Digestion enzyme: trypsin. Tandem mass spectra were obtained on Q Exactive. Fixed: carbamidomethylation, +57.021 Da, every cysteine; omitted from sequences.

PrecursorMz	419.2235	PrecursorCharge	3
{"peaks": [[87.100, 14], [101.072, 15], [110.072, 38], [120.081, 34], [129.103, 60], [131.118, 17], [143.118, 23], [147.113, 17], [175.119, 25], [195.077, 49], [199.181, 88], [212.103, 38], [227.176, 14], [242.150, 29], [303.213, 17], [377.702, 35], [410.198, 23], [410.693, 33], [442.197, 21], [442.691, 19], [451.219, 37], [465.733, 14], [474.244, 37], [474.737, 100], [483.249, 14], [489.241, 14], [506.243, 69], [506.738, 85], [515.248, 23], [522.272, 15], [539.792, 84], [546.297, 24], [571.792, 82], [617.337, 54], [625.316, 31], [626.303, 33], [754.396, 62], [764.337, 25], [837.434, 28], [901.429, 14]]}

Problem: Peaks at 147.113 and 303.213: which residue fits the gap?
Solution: Peak-to-peak difference 156.100; matches arginine (R), residue mass 156.101.

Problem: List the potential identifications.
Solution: ILQM(+15.99)HANERK, probability 99%

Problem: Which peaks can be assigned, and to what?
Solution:
Q immonium	101.072
H immonium	110.072
y1-H2O	129.103
y1	147.113
a2	199.181
b2	227.176
int. LQ	242.150
y2	303.213
y6++	377.702
y7++	451.219
y8-CH4SO++	483.249
y8-H2O++	506.243
y8-NH3++	506.738
y8++	515.248
y9-CH4SO++	539.792
y4	546.297
y9++	571.792
y5	617.337
y6	754.396
y7-CH4SO	837.434
y7	901.429

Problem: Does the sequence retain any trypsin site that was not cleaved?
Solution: 1 missed: after R9.

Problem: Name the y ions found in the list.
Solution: y1, y2, y4, y5, y6, y7, y8 and y9.